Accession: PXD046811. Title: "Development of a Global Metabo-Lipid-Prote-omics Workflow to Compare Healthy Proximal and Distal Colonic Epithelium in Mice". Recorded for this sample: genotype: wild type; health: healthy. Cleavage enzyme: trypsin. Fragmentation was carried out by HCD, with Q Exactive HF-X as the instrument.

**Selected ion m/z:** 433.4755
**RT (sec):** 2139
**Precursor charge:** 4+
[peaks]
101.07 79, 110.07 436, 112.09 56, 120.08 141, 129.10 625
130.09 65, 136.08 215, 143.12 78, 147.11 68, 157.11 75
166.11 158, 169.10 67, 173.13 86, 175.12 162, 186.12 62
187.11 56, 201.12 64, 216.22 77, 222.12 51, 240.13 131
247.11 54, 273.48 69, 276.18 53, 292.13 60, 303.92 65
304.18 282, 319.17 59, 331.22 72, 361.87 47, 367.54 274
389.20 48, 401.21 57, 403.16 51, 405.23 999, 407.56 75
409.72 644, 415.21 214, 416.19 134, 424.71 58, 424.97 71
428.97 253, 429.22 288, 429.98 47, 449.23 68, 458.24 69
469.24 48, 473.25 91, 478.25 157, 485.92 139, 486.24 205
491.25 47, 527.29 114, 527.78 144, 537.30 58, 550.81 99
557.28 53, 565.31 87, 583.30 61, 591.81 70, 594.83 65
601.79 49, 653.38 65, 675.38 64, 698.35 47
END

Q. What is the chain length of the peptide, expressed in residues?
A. 14 residues.

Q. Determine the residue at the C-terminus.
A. Arginine, i.e. R.

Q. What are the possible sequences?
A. EKQYQVHPAFGDRR
Posterior probability: 99%

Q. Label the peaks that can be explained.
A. 101.07 imm Q; 110.07 imm H; 112.09 imm R-NH3; 120.08 imm F; 136.08 imm Y; 157.11 y1-H2O; 166.11 y2²⁺; 175.12 y1; 240.13 b2-H2O; 273.48 y7³⁺; 319.17 y8³⁺; 331.22 y2; 401.21 y13⁴⁺; 405.23 int VHPA; 409.72 y7²⁺; 428.97 prec-H2O⁴⁺; 429.22 prec-H2O⁴⁺ isotope; 449.23 y11³⁺; 469.24 y8-H2O²⁺; 478.25 y8²⁺; 486.24 y4-NH3; 527.78 y9²⁺; 583.30 y10-NH3²⁺; 591.81 y10²⁺